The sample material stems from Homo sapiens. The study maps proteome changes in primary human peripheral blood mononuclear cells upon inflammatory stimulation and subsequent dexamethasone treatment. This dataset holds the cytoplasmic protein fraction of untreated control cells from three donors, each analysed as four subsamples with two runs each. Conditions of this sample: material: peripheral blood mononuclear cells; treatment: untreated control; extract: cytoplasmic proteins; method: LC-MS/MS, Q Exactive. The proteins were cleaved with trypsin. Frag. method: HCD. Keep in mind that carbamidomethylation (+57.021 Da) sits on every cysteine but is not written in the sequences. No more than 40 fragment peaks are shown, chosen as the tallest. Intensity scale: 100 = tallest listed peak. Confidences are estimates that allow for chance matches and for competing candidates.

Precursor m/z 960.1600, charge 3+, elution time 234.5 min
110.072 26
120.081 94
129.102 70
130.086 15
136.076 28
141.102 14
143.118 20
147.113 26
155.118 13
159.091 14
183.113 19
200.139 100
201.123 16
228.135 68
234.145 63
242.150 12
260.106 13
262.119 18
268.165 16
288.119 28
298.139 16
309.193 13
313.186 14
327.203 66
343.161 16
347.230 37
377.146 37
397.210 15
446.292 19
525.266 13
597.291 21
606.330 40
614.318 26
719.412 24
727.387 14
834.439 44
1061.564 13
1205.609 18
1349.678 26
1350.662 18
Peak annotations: y1 +K = 147.113, y2 +S = 234.145, y3 +I = 347.230, y4 +V = 446.292, y5 +C = 606.330, y6 +L = 719.412, y7 +D = 834.439, y9 +NI = 1061.564, y11 +GS = 1205.609, y13 +GS = 1349.678, b2 +NL = 228.135, b3 +V = 327.203, b6 +SEA = 614.318, y1-H2O = 129.102, y1-NH3 = 130.086, b3-H2O = 309.193, b4-NH3 = 397.210, b5-H2O = 525.266, b6-NH3 = 597.291, a2 = 200.139, IS-H2O internal = 183.113, IS internal = 201.123, AGI internal = 242.150, CV internal = 260.106, FN internal = 262.119, SEA internal = 288.119, IAAG internal = 313.186, NDL internal = 343.161, FND internal = 377.146, imm F = 120.081
Call: NLVSEAIAAGIFNDLGSGSNIDLCVISK with an M+1 precursor
Confidence: 0.85
Next best: NLVSEAIAAGIFN(+0.98)DLGSGSNIDLCVISK (confidence 0.05)
Either deamidation, or the instrument picked a heavier isotope.
Modified residues: only the fixed ones
Molecular formula: C124H205N33O43S
Backbone bonds with an ion: 13 of 27
Residues the ladder does not order: N1-L2, S4-A6, I7-L15, G16-S17, G18-S19, N20-I21